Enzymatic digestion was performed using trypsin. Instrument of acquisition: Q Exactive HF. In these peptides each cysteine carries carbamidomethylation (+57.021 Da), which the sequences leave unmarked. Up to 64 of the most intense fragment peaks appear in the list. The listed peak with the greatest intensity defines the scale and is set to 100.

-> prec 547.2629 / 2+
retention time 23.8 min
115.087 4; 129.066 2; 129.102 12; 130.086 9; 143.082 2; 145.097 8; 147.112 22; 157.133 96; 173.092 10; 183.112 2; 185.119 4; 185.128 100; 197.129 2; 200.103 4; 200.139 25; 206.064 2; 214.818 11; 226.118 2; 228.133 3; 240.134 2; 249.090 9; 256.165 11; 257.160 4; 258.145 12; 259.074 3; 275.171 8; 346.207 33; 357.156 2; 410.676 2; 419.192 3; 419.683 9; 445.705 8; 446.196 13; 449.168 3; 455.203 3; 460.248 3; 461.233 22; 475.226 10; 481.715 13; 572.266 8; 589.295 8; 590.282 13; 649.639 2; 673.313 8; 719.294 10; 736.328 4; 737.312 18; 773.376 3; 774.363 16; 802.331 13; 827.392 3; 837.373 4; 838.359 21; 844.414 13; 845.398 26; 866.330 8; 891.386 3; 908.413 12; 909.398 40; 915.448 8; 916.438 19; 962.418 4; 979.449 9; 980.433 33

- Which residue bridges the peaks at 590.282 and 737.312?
  Measured gap 147.030 versus residue mass 147.035: a match to methionine (M) with oxidation.

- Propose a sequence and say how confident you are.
  IAATM[+15.9949]EN[+0.9840]AQK
Estimated confidence: 0.98

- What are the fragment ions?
  115.087 (int AA-CO); 129.102 (y1-H2O); 130.086 (y1-NH3); 143.082 (int AA); 145.097 (int AT-CO); 147.112 (y1); 157.133 (a2); 173.092 (int AT); 185.128 (b2); 200.103 (int AQ); 249.090 (int TM[+15.9949]); 256.165 (b3); 257.160 (y2-H2O); 258.145 (y2-NH3); 275.171 (y2); 346.207 (y3); 410.676 (y7-H2O++); 419.683 (y7++); 446.196 (y8-H2O++); 449.168 (int ATM[+15.9949]E); 455.203 (y8++); 461.233 (y4); 481.715 (y9-H2O++); 572.266 (y5-H2O); 590.282 (y5); 673.313 (y6-CH4SO); 719.294 (y6-H2O); 737.312 (y6); 774.363 (y7-CH4SO); 802.331 (b8-NH3); 838.359 (y7); 845.398 (y8-CH4SO); 891.386 (y8-H2O); 909.398 (y8); 916.438 (y9-CH4SO); 962.418 (y9-H2O); 980.433 (y9)

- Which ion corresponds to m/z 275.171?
  What appears at m/z 275.171 is y2, namely the last 2 residues (QK), charge 1+.

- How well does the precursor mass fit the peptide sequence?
  Compared with the calculated m/z (547.2633), the error amounts to -0.8 ppm.

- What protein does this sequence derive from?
  Maltose/maltodextrin-binding periplasmic protein (malE, P0AEX9, Escherichia coli), residues 343 to 352.

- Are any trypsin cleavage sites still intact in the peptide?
  Missed sites: 0.